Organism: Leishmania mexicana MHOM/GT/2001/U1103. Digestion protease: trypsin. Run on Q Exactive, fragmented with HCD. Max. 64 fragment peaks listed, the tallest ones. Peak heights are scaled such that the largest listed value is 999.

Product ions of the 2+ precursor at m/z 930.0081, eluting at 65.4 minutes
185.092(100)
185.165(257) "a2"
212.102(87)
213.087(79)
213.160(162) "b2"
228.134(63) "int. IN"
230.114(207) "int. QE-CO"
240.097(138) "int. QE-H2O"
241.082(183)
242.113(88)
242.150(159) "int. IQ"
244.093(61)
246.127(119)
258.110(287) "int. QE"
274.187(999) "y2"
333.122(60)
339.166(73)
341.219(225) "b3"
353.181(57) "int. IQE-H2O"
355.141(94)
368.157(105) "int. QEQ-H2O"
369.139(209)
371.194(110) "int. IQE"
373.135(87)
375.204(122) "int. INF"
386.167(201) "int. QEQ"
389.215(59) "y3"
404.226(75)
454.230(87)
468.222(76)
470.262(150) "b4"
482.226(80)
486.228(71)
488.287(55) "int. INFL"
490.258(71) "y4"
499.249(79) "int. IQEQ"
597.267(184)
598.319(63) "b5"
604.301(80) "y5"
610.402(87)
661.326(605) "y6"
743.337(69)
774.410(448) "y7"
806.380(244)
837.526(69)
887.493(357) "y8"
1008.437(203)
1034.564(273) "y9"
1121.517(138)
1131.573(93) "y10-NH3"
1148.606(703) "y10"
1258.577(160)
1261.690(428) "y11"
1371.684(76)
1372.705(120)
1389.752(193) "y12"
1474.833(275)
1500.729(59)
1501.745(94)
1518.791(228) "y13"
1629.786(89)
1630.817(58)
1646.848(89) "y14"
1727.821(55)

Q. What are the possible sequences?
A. VIQEQINFLIGNTDVR
Match confidence: 0.99

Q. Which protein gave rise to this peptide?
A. CCR4-NOT transcription complex subunit 1 (LMXM_21_0800, E9AV48), residues 848 to 863.

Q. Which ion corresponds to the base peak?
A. At m/z 274.187: y2, corresponding to the last 2 residues (VR), charge 1+.

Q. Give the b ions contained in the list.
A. b2, b3, b4 and b5.

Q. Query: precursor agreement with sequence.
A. That is an error of +3.6 ppm, since the calculated m/z is 930.0047.